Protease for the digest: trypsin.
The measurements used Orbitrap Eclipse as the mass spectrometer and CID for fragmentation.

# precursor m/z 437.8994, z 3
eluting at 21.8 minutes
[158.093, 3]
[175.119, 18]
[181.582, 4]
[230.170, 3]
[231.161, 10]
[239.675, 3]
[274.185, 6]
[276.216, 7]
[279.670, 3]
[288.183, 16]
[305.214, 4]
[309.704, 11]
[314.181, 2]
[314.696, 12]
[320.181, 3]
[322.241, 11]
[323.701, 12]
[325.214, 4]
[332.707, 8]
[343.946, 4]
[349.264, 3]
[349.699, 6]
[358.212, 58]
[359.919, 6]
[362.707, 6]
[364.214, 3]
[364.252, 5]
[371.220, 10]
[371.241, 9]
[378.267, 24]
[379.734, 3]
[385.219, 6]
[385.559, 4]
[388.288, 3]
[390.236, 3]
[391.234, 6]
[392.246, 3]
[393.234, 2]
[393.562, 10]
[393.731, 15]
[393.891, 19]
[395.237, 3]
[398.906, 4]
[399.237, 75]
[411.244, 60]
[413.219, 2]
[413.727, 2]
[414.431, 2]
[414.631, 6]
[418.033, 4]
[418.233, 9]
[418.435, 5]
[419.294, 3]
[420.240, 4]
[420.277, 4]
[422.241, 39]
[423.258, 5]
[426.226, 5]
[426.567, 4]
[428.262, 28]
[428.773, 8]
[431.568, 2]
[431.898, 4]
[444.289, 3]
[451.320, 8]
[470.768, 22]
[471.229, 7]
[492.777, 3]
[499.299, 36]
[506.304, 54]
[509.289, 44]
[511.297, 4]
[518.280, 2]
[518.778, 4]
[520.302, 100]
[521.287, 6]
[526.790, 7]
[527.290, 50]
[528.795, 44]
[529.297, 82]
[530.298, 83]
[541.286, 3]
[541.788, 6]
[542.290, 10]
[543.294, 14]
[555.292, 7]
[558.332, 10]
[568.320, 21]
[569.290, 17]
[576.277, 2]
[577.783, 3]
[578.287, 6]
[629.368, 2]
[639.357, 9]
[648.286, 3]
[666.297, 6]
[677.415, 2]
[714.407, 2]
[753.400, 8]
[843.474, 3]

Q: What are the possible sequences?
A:
1) [TMTpro]-RNAS[Phospho]AGPVR, firm

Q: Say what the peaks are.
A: y1 = 175.119 | y2 = 274.185 | y3 = 371.241 | y4 = 428.262 | y5 = 499.299 | y6 = 666.297 | b1++ = 231.161 | b2++ = 288.183 | b3++ = 323.701 | b6++ = 471.229 | b8++ = 569.290 | y1-NH3 = 158.093 | y6-H3PO4 = 568.320 | y6-H2O = 648.286 | y7-H3PO4 = 639.357 | y7-H3PO4++ = 320.181 | y8-H3PO4 = 753.400 | b2-NH3 = 558.332 | b2-NH3++ = 279.670 | b3-NH3 = 629.368 | b3-H2O++ = 314.696 | b4-H3PO4++ = 358.212 | b5-H3PO4++ = 393.731 | b6-H3PO4 = 843.474 | b6-H3PO4++ = 422.241 | b7-H3PO4++ = 470.768 | b8-H3PO4++ = 520.302 | p-H2O+++ = 431.898 | tag ion = 305.214

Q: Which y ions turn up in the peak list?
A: y1, y2, y3, y4, y5 and y6.

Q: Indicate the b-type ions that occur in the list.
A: b1, b2, b3, b6 and b8.